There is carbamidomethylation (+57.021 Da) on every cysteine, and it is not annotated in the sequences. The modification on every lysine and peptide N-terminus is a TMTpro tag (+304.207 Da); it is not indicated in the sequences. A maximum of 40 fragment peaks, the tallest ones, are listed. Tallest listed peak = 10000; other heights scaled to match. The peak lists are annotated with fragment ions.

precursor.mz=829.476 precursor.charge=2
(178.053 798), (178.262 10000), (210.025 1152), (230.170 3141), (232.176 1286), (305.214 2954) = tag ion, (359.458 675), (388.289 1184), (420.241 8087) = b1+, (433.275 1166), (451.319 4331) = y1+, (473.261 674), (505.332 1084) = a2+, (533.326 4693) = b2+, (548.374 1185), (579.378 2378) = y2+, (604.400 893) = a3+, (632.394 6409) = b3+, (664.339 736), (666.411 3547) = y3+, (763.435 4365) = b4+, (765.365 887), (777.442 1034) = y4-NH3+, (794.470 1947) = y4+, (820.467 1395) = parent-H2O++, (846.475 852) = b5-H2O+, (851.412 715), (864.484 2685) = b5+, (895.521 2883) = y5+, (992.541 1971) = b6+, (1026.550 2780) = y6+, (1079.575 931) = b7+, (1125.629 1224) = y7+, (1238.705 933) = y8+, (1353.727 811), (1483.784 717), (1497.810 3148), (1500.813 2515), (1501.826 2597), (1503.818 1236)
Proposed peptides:
- DIVMTQSQK 99%
Modified residues: only the fixed ones
Calculated mass: 1656.9366 Da
Bonds covered: 8 of 8
Neutral mass: 1656.937 Da
Order not shown by the fragments: none

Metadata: Sample species: Mus musculus. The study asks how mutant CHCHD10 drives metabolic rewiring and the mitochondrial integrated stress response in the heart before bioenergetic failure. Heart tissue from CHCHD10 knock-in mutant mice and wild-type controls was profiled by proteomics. Sample conditions: material: heart. Digested with trypsin. MS2 spectra: HCD, acquired on Orbitrap Fusion Lumos.